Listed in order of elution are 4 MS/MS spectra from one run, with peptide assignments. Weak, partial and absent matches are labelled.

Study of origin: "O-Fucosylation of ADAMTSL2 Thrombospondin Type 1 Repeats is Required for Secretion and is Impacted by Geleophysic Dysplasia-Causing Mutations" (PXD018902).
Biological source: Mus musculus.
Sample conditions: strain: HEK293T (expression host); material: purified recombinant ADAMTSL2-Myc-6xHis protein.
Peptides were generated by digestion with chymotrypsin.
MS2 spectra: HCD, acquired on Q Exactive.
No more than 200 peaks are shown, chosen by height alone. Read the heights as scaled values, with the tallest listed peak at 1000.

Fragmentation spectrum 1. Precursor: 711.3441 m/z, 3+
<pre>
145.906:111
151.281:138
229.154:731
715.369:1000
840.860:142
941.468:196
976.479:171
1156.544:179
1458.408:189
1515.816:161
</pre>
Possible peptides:
1) TSDGRVVPESQC(cam)QTETKPL 60%
2) something else 40%
Peak identities: 229.154 -> y_2 +PL, 976.479 -> y_8, 715.369 -> b_7, 941.468 -> b_9 +PE, 1156.544 -> b_11 +SQ

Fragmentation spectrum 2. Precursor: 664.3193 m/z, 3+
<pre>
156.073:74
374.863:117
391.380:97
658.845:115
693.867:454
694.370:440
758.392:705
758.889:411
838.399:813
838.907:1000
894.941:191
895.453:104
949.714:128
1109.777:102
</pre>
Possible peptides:
1) SDLC(cam)EATEAVRPEERKT 90%
Peak identities: 693.867 -> y_12²⁺, 758.392 -> y_13²⁺ +E, 838.399 -> y_14²⁺ +C(cam), 894.941 -> y_15²⁺ +L, 694.370 -> y_12²⁺ M+1, 758.889 -> y_13²⁺ M+1, 838.907 -> y_14²⁺ M+1

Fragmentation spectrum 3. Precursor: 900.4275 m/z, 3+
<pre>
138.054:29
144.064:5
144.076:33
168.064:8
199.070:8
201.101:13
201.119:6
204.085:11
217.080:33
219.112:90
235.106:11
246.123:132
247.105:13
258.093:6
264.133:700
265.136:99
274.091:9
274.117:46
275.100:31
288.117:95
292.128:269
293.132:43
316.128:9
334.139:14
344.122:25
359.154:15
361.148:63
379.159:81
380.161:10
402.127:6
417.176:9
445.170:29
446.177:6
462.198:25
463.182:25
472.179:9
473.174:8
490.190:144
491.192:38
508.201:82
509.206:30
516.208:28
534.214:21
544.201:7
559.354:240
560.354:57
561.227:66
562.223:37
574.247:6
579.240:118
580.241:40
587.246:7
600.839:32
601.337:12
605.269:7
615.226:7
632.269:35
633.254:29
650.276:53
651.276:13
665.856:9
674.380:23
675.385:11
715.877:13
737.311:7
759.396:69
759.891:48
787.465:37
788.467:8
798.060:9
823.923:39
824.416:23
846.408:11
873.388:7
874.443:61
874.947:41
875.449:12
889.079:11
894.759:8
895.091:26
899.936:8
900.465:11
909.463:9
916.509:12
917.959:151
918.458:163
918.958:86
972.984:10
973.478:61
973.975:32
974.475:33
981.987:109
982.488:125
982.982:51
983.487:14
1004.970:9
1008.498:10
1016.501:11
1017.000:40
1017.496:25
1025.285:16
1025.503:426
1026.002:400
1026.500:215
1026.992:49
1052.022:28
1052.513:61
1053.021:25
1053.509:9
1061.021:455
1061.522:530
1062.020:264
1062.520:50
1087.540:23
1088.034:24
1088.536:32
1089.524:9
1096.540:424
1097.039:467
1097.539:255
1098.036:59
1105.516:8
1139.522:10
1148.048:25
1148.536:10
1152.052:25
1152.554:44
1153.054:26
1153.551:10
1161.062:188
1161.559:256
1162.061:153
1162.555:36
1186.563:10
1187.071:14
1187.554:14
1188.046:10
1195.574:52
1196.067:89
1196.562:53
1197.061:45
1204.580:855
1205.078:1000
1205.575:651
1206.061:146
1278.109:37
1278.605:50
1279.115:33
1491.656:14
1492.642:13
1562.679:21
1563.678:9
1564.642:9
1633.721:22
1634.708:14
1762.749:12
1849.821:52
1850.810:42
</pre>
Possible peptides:
1) (cam)-SFSEAASQSTESTERQELDSARLL 85%
2) something else 15%
Peak identities: 559.354 -> y_5, 674.380 -> y_6 +D, 787.465 -> y_7 +L, 916.509 -> y_8 +E, 600.839 -> y_10²⁺ +RQ, 715.877 -> y_12²⁺ +TE, 759.396 -> y_13²⁺ +S, 823.923 -> y_14²⁺ +E, 874.443 -> y_15²⁺ +T, 917.959 -> y_16²⁺ +S, 981.987 -> y_17²⁺ +Q, 1025.503 -> y_18²⁺ +S, 1061.021 -> y_19²⁺ +A, 1096.540 -> y_20²⁺ +A, 1161.062 -> y_21²⁺ +E, 1204.580 -> y_22²⁺ +S, 1278.109 -> y_23²⁺ +F, 292.128 -> b_2 +(cam)-SF, 379.159 -> b_3 +S, 508.201 -> b_4 +E, 579.240 -> b_5 +A, 650.276 -> b_6 +A, 737.311 -> b_7 +S, 972.984 -> y_17-H2O²⁺, 973.478 -> y_17-NH3²⁺, 1016.501 -> y_18-H2O²⁺, 1052.022 -> y_19-H2O²⁺, 1052.513 -> y_19-NH3²⁺, 1087.540 -> y_20-H2O²⁺, 1152.052 -> y_21-H2O²⁺, 1152.554 -> y_21-NH3²⁺, 1195.574 -> y_22-H2O²⁺, 1196.067 -> y_22-NH3²⁺, 274.117 -> b_2-H2O, 361.148 -> b_3-H2O, 490.190 -> b_4-H2O, 561.227 -> b_5-H2O, 632.269 -> b_6-H2O, 264.133 -> a_2, 894.759 -> precursor-NH3³⁺, 199.070 -> internal SE-H2O, 217.080 -> internal SE, 235.106 -> internal FS, 288.117 -> internal SEA, 359.154 -> internal SEAA, 265.136 -> a_2 M+1, 293.132 -> b_2 M+1, 380.161 -> b_3 M+1, 491.192 -> b_4-H2O M+1, 509.206 -> b_4 M+1, 560.354 -> y_5 M+1, 580.241 -> b_5 M+1, 601.337 -> y_10²⁺ M+1, 651.276 -> b_6 M+1, 675.385 -> y_6 M+1, 759.891 -> y_13²⁺ M+1, 788.467 -> y_7 M+1, 874.947 -> y_15²⁺ M+1, 875.449 -> y_15²⁺ M+2, 895.091 -> precursor-NH3³⁺ M+1, 918.458 -> y_16²⁺ M+1, 918.958 -> y_16²⁺ M+2, 973.975 -> y_17-NH3²⁺ M+1, 974.475 -> y_17-NH3²⁺ M+2, 982.488 -> y_17²⁺ M+1, 982.982 -> y_17²⁺ M+2, 983.487 -> y_17²⁺ M+3, 1026.002 -> y_18²⁺ M+1, 1026.500 -> y_18²⁺ M+2, 1053.021 -> y_19-NH3²⁺ M+1, 1061.522 -> y_19²⁺ M+1, 1062.020 -> y_19²⁺ M+2, 1062.520 -> y_19²⁺ M+3, 1088.034 -> y_20-H2O²⁺ M+1, 1088.536 -> y_20-H2O²⁺ M+2, 1097.039 -> y_20²⁺ M+1, 1097.539 -> y_20²⁺ M+2, 1098.036 -> y_20²⁺ M+3, 1153.054 -> y_21-NH3²⁺ M+1, 1153.551 -> y_21-NH3²⁺ M+2, 1161.559 -> y_21²⁺ M+1, 1162.061 -> y_21²⁺ M+2, 1162.555 -> y_21²⁺ M+3, 1196.562 -> y_22-NH3²⁺ M+1, 1197.061 -> y_22-NH3²⁺ M+2, 1205.078 -> y_22²⁺ M+1, 1205.575 -> y_22²⁺ M+2, 1278.605 -> y_23²⁺ M+1, 1279.115 -> y_23²⁺ M+2

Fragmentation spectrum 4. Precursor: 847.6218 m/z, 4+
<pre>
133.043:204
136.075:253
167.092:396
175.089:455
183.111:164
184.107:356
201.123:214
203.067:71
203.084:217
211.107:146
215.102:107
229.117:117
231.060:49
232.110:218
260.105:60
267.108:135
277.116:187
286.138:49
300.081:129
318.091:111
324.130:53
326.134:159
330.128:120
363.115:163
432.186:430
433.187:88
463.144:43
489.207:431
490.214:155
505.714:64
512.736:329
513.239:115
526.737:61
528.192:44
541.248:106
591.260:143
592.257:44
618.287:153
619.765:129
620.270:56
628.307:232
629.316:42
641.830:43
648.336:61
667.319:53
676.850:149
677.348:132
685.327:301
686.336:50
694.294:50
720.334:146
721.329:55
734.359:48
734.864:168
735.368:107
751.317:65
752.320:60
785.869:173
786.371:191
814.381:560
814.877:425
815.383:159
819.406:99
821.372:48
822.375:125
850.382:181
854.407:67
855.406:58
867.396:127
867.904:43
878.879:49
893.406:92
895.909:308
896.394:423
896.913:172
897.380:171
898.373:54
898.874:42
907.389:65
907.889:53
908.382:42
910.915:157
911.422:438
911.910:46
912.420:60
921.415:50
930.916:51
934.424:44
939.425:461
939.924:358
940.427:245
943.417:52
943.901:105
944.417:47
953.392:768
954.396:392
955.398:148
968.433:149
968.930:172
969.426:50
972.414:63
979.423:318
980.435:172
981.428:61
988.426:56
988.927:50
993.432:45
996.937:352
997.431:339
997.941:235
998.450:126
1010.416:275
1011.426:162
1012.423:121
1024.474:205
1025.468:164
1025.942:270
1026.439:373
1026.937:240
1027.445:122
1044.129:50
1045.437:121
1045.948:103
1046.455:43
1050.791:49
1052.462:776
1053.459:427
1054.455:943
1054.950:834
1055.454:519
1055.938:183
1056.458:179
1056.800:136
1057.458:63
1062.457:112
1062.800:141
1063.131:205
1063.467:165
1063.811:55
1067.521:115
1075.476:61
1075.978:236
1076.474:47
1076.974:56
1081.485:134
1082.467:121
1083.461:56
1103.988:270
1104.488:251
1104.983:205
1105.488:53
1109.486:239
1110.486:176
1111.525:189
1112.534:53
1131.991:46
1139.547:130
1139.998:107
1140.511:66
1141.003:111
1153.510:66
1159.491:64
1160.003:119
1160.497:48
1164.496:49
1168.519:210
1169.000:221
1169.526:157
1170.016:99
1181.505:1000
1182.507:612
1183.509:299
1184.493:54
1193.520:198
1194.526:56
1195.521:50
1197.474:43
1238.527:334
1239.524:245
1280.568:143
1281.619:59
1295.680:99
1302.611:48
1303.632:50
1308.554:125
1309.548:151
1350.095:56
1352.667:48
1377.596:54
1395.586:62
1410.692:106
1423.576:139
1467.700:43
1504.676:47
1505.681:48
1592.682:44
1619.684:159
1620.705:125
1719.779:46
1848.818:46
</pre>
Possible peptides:
1) AMC(cam)VRYDGVEVDDSYC(cam)DALTRPEPVH(cam)EF 20%
2) AMC(cam)VRYDGVEVDD(cam)SYC(cam)DALTRPEPVHEF 10%
3) AMC(cam)VRYD(cam)GVEVDDSYC(cam)DALTRPEPVHEF 10%
4) something else 60%
The peaks do not settle the modification site.
Peak identities (best match): 489.207 -> y_3 +H(cam)EF, 685.327 -> y_5 +PV, 814.381 -> y_6 +E, 911.422 -> y_7 +P, 1067.521 -> y_8 +R, 676.850 -> y_11²⁺ +ALT, 1467.700 -> y_12 +D, 734.359 -> y_12²⁺, 895.909 -> y_14²⁺ +YC(cam), 939.425 -> y_15²⁺ +S, 996.937 -> y_16²⁺ +D, 1054.455 -> y_17²⁺ +D, 1103.988 -> y_18²⁺ +V, 1168.519 -> y_19²⁺ +E, 1062.457 -> y_26³⁺, 203.084 -> b_2 +AM, 363.115 -> b_3 +C(cam), 618.287 -> b_5 +VR, 953.392 -> b_8 +YDG, 1052.462 -> b_9 +V, 526.737 -> b_9²⁺, 1181.505 -> b_10 +E, 591.260 -> b_10²⁺, 1280.568 -> b_11 +V, 1395.586 -> b_12 +D, 277.116 -> y_2-H2O, 667.319 -> y_5-H2O, 893.406 -> y_7-H2O, 930.916 -> y_15-NH3²⁺, 988.426 -> y_16-NH3²⁺, 1045.437 -> y_17-H2O²⁺, 1159.491 -> y_19-H2O²⁺, 1160.003 -> y_19-NH3²⁺, 1504.676 -> y_25-NH3²⁺, 1377.596 -> b_12-H2O, 175.089 -> a_2, 1024.474 -> a_9, 1153.510 -> a_10, 201.123 -> internal VE-CO, 203.067 -> internal DS, 211.107 -> internal VE-H2O, 215.102 -> internal VD, 229.117 -> internal VE, 231.060 -> internal DD, 232.110 -> internal C(cam)V-CO, 260.105 -> internal C(cam)V, 286.138 -> internal GVE, 300.081 -> internal DDS-H2O, 318.091 -> internal DDS, 324.130 -> internal H(cam)E, 330.128 -> internal VDD, 133.043 -> imm C(cam), 136.075 -> imm Y, 490.214 -> y_3 M+1, 677.348 -> y_11²⁺ M+1, 686.336 -> y_5 M+1, 815.383 -> y_6 M+1, 912.420 -> y_7 M+1, 939.924 -> y_15²⁺ M+1, 940.427 -> y_15²⁺ M+2, 954.396 -> b_8 M+1, 955.398 -> b_8 M+2, 988.927 -> y_16-NH3²⁺ M+1, 997.431 -> y_16²⁺ M+1, 997.941 -> y_16²⁺ M+2, 998.450 -> y_16²⁺ M+3, 1045.948 -> y_17-H2O²⁺ M+1, 1046.455 -> y_17-H2O²⁺ M+2, 1053.459 -> b_9 M+1, 1054.950 -> y_17²⁺ M+1, 1055.454 -> y_17²⁺ M+2, 1062.800 -> y_26³⁺ M+1, 1063.131 -> y_26³⁺ M+2, 1063.467 -> y_26³⁺ M+3, 1104.488 -> y_18²⁺ M+1, 1104.983 -> y_18²⁺ M+2, 1105.488 -> y_18²⁺ M+3, 1160.497 -> y_19-NH3²⁺ M+1, 1182.507 -> b_10 M+1, 1183.509 -> b_10 M+2